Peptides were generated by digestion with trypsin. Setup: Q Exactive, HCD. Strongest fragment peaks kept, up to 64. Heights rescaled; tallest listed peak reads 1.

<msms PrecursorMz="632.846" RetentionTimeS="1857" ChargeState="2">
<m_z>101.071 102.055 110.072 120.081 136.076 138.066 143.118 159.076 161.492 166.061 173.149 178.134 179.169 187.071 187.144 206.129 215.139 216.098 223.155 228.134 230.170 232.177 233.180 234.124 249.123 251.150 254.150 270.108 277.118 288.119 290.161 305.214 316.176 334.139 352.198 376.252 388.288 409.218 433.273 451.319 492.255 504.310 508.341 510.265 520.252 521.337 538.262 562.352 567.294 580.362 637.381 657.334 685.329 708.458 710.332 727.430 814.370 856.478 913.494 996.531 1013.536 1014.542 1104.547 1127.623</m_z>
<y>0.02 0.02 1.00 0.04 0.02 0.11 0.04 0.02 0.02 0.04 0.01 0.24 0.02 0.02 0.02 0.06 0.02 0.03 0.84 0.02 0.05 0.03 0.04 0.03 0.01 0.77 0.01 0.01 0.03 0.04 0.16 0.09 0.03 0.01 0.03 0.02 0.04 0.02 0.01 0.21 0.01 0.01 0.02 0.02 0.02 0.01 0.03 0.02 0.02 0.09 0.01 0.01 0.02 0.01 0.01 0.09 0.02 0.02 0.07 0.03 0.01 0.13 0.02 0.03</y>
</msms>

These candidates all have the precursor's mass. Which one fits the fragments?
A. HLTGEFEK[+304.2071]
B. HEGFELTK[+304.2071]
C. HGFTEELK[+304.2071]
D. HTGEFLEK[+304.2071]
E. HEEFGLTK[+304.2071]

Answer A: HLTGEFEK[+304.2071]. Matched b and y ions by option: 13 for A, 3 for B, 3 for C, 5 for D and 3 for E.

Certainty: confident, 99%
Peak annotations: imm. H 110.072 | a2 223.155 | b2 251.150 | y1 451.319 | y6 1014.542 | y3 727.430 | y2 580.362 | cleaved tag 305.214 | y5 913.494 | internal-TGE 288.119 | imm. F 120.081 | internal-EF 277.118 | b3 352.198 | b5 538.262 | y6-H2O 996.531 | y7 1127.623 | internal-TG 159.076 | internal-LT 215.139 | y2-H2O 562.352 | y4 856.478 | a5 510.265 | b5-H2O 520.252 | internal-LT-CO 187.144 | imm. E 102.055 | internal-GE 187.071 | b6 685.329 | b4 409.218 | b7 814.370 | internal-EF-CO 249.123 | internal-GEF 334.139 | a6 657.334 | internal-TGE-H2O 270.108